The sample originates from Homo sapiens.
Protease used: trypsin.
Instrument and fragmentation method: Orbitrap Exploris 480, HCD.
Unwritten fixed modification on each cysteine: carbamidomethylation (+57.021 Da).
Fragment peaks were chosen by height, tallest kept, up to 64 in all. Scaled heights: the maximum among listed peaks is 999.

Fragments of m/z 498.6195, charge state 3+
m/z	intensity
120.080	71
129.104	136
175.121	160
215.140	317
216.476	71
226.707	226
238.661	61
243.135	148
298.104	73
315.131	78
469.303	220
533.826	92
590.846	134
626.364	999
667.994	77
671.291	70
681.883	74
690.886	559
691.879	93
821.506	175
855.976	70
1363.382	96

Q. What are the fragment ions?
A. 175.121 (y1), 469.303 (y8^2), 533.826 (y9^2), 590.846 (y10^2), 626.364 (y11^2), 690.886 (y12^2), 243.135 (b2), 821.506 (y7-NH3), 681.883 (y12-H2O^2), 215.140 (a2), 315.131 (internal-EAN)

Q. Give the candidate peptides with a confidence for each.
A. LEANEVPRPVTLR (almost certain, 99%)

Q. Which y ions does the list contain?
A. y1, y8, y9, y10, y11 and y12.

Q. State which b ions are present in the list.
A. b2.

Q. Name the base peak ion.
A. mz=626.364; ion=y11^2; description=the last 11 residues (ANEVPRPVTLR), charge 2+

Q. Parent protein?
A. 28S rRNA (cytosine(4447)-C(5))-methyltransferase (NOP2, P46087), residues 301 to 313.